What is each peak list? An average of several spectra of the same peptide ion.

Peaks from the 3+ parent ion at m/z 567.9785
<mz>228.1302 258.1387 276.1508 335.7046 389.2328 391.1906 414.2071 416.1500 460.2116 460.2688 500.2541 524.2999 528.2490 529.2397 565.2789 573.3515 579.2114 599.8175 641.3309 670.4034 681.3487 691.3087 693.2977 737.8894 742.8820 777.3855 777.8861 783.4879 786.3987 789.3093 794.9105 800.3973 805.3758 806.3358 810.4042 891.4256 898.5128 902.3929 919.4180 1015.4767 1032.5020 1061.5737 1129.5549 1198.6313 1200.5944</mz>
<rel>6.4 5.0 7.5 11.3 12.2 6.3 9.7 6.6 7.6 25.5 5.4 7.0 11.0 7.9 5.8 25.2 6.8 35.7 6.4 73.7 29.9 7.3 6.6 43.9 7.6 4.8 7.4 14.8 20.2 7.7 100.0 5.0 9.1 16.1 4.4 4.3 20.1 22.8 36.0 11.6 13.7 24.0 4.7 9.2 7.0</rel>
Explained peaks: 276.1508 = y2+ +EK; 389.2328 = y3+ +L; 460.2688 = y4+ +A; 573.3515 = y5+ +L; 670.4034 = y6+ +P; 335.7046 = y6++; 783.4879 = y7+ +L; 898.5128 = y8+ +D; 1061.5737 = y9+ +Y; 1198.6313 = y10+ +H; 599.8175 = y10++; 681.3487 = y11++ +Y; 737.8894 = y12++ +L; 794.9105 = y13++ +N; 228.1302 = b2+ +IN; 641.3309 = b5+ +LYH; 919.4180 = b7+ +YD; 460.2116 = b7++; 1032.5020 = b8+ +L; 1129.5549 = b9+ +P; 565.2789 = b9++; 258.1387 = y2-H2O+; 902.3929 = b7-NH3+; 1015.4767 = b8-NH3+; 891.4256 = a7+; 391.1906 = internal NLY; 414.2071 = internal LYH; 416.1500 = internal HYD; 524.2999 = internal PLALE; 528.2490 = internal NLYH; 529.2397 = internal HYDL; 579.2114 = internal YHYD
Leading candidate: INLYHYDLPLALEK (prob. 0.99)
Mods: none
Theoretical neutral mass: 1700.9138 Da
Explained intensity: 85%
Bond coverage: 12 of 13
Residues the ladder does not order: E13-K14

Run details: organism=Zea mays. The spectra were recorded with CID fragmentation.